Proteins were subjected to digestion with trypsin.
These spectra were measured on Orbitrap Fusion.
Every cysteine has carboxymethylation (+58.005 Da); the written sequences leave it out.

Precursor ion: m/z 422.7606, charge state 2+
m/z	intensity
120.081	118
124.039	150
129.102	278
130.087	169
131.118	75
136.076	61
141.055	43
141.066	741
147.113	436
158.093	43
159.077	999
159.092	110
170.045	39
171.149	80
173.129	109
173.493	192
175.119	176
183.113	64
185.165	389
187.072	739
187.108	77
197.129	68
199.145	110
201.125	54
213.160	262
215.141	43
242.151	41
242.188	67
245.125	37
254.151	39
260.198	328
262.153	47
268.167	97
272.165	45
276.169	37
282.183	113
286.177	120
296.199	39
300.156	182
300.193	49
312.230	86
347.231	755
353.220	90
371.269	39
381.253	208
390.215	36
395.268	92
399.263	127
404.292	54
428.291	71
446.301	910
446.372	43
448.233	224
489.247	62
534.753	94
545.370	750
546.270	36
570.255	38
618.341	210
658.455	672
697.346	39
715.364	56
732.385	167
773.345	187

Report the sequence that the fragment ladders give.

The neutral mass is 843.507 Da for the 2+ precursor at m/z 422.7606.

The y ladder begins at 19.018 (water plus a proton) and is read from the C-terminus:
y1 147.113: +128.095 = K
y2 260.198: +113.085 = L/I
y3 347.231: +87.033 = S
y4 446.301: +99.070 = V
y5 545.370: +99.069 = V
y6 658.455: +113.085 = L/I
From: last y ion; to: whole peptide (MH+); difference: 186.06 = possibly A + D, or E + G (order not shown)

The b-ion series, read from the N-terminus, with a start of 1.007 (one proton):
b 187.072: +186.065 = possibly W, or A + D, or E + G (order not shown)
b 300.156: +113.084 = L/I

Together the steps give [186.065]LVVSLK, with each open stretch written as its mass. I and L are not distinguished.

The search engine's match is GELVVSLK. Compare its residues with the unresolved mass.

- GE: calculated 186.064, observed 186.065
The whole peptide comes to 843.507 Da, against 843.507 measured.

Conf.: 99%
What each peak is: 129.102 is y(1)-H2O, 130.087 is y(1)-NH3, 147.113 is y(1), 159.077 is a(2), 171.149 is internal VV-CO, 173.129 is internal SL-CO, 183.113 is internal SL-H2O, 185.165 is internal LV-CO, 187.072 is b(2), 187.108 is internal VS, 199.145 is internal VV, 201.125 is internal SL, 213.160 is internal LV, 215.141 is y(4)-NH3(2+), 242.188 is y(2)-H2O, 260.198 is y(2), 268.167 is internal VVS-H2O, 272.165 is a(3), 282.183 is internal VSL-H2O, 286.177 is internal VVS, 300.156 is b(3), 300.193 is internal VSL, 312.230 is internal LVV, 347.231 is y(3), 399.263 is internal LVVS, 428.291 is y(4)-H2O, 446.301 is y(4), 545.370 is y(5), 658.455 is y(6)